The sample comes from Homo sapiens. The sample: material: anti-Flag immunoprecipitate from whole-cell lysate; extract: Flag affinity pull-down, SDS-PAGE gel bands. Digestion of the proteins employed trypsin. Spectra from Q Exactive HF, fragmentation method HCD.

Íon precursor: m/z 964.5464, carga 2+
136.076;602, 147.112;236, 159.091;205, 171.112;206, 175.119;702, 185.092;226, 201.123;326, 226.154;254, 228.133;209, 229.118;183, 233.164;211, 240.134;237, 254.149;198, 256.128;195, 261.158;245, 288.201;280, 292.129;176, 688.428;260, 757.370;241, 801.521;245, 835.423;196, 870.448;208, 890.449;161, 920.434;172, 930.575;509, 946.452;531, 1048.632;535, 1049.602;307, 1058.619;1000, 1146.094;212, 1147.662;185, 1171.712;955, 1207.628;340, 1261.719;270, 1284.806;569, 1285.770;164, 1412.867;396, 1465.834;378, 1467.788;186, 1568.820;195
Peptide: GSLEEQLLQELSSLILR [confident]
Mods: none
Formula: C84H146N22O29
Error: +8.1 ppm
Bonds covered: 9 of 16
From protein: Arf-GAP with Rho-GAP domain, ANK repeat and PH domain-containing protein 3 (ARAP3, Q8WWN8)
Precursor neutral mass: 1927.078 Da
Peak annotations: 175.119 [y(1)], 288.201 [y(2)], 688.428 [y(6)], 801.521 [y(7)], 930.575 [y(8)], 1058.619 [y(9)], 1171.712 [y(10)], 1284.806 [y(11)], 1412.867 [y(12)], 757.370 [b(7)], 870.448 [b(8)], 240.134 [b(3)-H2O], 201.123 [internal-SL]